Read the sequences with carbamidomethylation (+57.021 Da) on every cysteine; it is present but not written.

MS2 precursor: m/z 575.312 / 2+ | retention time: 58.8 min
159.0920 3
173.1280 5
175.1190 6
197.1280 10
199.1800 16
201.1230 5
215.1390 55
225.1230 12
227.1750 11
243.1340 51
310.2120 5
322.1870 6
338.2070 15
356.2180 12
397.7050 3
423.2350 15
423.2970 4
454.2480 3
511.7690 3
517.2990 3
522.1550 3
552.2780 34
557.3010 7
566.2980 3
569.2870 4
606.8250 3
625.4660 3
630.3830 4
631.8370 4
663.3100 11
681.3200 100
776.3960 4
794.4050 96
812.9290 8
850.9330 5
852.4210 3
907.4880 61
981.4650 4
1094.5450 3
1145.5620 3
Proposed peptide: ELLLEETFR (confidence 99%)
Theoretical neutral mass: 1148.6077 Da
Matched intensity: 84%
Bonds covered: 7 of 8
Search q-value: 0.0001
Source protein: Uncharacterized protein (TGME49_230340, S8GB40)
Order taken from the database: E1-L2
Annotation:
175.1190 → y1
322.1870 → y2
423.2350 → y3
552.2780 → y4
681.3200 → y5
794.4050 → y6
397.7050 → y6++
907.4880 → y7
454.2480 → y7++
243.1340 → b2
356.2180 → b3
663.3100 → y5-H2O
776.3960 → y6-H2O
225.1230 → b2-H2O
338.2070 → b3-H2O
215.1390 → a2
199.1800 → int(LL-CO)
227.1750 → int(LL)
Probably co-isolated: VSDRPPAEELLGELAK/3 at m/z 575.31, with y5 517.2990, y6 630.3830, b8 852.4210, b9 981.4650, b10 1094.5450

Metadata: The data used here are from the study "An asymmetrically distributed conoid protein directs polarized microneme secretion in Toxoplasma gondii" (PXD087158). The origin of the sample is Toxoplasma gondii ME49. Sample conditions: extract: streptavidin enrichment of biotinylated proteins, in-gel tryptic digest. The protease here was trypsin.